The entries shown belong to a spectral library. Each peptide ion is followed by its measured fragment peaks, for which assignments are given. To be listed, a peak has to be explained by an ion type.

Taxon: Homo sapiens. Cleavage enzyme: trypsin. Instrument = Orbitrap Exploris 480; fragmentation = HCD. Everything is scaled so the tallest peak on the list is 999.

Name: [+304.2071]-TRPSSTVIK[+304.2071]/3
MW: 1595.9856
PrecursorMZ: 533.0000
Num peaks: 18
281.68 185 b2++
305.21 375 whole tag
451.32 999 y1
467.77 171 b6++
517.30 284 b7++
545.34 337 b2-NH3
564.40 685 y2
573.84 248 b8++
663.47 209 y3
729.42 138 b4-NH3
917.50 241 b6-NH3
934.53 131 b6
1005.60 447 a7
1016.57 152 b7-NH3
1033.59 355 b7
1035.63 227 y7
1118.68 526 a8
1146.68 405 b8
Confidence: very likely

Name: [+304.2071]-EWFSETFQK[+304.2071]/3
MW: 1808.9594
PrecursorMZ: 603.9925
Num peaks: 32
120.08 999 imm F
159.09 53 imm W
189.09 26 int SE-CO
199.07 50 int SE-H2O
217.08 49 int SE
221.13 110 int TF-CO
249.12 27 int TF
281.68 62 y2-NH3++
290.19 26 y2++
300.12 98 int SET-H2O
305.21 192 whole tag
318.13 22 int SET
434.26 274 b1
451.32 517 y1
561.37 36 y2-H2O
562.35 245 y2-NH3
579.38 298 y2
592.34 84 a2
620.34 400 b2
726.45 124 y3
739.41 88 a3
767.40 380 b3
826.44 31 a4
827.49 50 y4
836.42 174 b4-H2O
854.43 162 b4
955.48 28 a5
965.47 23 b5-H2O
983.48 137 b5
1056.53 31 a6
1066.52 89 b6-H2O
1084.52 57 b6
Confidence: near certain